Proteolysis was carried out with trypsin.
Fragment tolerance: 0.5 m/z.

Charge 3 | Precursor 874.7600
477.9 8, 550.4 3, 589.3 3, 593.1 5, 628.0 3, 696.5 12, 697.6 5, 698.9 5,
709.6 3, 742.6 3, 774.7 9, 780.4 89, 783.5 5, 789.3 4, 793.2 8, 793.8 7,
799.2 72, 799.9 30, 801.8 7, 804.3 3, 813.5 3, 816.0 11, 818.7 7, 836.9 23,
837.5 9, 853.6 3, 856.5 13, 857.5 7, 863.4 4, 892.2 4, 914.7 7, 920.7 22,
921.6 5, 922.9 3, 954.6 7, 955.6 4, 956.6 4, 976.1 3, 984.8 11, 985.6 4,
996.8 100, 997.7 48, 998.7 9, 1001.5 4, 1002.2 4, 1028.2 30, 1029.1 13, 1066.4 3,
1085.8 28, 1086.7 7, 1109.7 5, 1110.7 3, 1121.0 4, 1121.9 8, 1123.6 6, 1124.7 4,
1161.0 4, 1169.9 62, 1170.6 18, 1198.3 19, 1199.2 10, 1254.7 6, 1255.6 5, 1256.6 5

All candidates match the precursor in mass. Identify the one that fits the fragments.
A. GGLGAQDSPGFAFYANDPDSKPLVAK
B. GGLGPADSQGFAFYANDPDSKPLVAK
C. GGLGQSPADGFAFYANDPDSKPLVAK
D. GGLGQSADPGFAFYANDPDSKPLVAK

The peptide is GGLGPADSQGFAFYANDPDSKPLVAK (B).

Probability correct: 99%
Ions assigned: 477.9 y9^2+; 742.6 y7; 780.4 y22^3+; 799.2 y23^3+; 818.7 y15^2+; 836.9 y24^3+; 920.7 y17^2+; 954.6 y9; 955.6 y9 M+1; 984.8 y18^2+ or b20^2+; 1028.2 y19^2+; 1085.8 y20^2+; 1169.9 y22^2+; 1198.3 y23^2+